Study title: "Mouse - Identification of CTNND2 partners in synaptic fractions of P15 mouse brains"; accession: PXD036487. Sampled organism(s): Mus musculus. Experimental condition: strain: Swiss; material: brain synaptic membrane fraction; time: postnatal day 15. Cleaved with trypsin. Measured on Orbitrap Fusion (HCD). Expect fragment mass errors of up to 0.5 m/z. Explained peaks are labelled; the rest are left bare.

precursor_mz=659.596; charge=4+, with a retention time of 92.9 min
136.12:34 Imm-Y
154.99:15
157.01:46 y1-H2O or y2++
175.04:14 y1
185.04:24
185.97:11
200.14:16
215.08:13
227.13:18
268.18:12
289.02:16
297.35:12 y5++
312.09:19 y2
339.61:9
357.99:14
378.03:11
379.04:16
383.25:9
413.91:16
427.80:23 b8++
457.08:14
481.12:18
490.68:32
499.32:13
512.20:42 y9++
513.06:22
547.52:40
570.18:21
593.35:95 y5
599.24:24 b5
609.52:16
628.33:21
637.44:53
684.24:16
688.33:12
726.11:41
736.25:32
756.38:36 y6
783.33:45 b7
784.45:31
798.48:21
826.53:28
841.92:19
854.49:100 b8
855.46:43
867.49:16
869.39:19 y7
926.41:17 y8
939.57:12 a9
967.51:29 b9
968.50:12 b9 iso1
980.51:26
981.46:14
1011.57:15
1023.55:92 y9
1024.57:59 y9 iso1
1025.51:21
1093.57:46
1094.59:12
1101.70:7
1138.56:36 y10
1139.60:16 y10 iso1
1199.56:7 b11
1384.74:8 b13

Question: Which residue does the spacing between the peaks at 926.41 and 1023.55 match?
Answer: The interval measures 97.14 and matches proline (P), residue mass 97.05.

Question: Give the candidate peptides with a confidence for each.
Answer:
  LDRDVLAALECANIDPGLYPAIHR	confident

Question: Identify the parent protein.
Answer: Ankyrin repeat and LEM domain-containing protein 2 (Ankle2, Q6P1H6), residues 854 to 877.